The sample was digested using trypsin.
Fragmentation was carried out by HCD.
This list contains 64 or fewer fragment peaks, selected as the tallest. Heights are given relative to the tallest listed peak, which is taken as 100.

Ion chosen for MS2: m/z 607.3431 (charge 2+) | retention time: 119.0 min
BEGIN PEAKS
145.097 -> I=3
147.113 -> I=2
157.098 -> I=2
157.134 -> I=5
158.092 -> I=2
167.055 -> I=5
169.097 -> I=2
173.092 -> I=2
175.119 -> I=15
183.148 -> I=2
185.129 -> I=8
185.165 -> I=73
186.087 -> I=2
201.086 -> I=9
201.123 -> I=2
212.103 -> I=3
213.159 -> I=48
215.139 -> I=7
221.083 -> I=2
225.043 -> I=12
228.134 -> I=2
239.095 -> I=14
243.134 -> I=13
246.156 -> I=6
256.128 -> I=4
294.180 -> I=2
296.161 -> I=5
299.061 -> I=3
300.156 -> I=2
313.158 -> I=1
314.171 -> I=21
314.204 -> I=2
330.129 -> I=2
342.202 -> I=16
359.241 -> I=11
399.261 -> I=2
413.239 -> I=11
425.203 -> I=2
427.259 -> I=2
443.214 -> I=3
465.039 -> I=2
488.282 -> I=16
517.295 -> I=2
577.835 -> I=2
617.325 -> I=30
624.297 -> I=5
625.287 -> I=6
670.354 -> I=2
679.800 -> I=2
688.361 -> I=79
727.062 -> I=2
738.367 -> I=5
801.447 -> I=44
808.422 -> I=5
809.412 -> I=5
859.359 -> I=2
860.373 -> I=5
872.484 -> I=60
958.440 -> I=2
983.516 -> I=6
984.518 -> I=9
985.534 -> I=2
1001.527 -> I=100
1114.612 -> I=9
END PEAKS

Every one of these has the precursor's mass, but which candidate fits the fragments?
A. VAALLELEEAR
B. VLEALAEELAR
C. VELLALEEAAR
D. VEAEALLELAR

Pick B, VLEALAEELAR. The b and y ions that match come to 4 for A, 13 for B, 6 for C and 6 for D.

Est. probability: 0.99
Peak annotations: 175.119 [y1]; 246.156 [y2]; 359.241 [y3]; 488.282 [y4]; 617.325 [y5]; 688.361 [y6]; 801.447 [y7]; 872.484 [y8]; 1001.527 [y9]; 1114.612 [y10]; 213.159 [b2]; 342.202 [b3]; 413.239 [b4]; 158.092 [y1-NH3]; 670.354 [y6-H2O]; 983.516 [y9-H2O]; 185.165 [a2]; 314.204 [a3]; 157.134 [int(AL-CO)]; 173.092 [int(EA-CO)]; 185.129 [int(AL)]; 201.086 [int(EA)]; 215.139 [int(LE-CO)]; 243.134 [int(LE)]; 296.161 [int(LEA-H2O)]; 314.171 [int(LEA)]; 330.129 [int(AEE)]; 443.214 [int(LAEE)]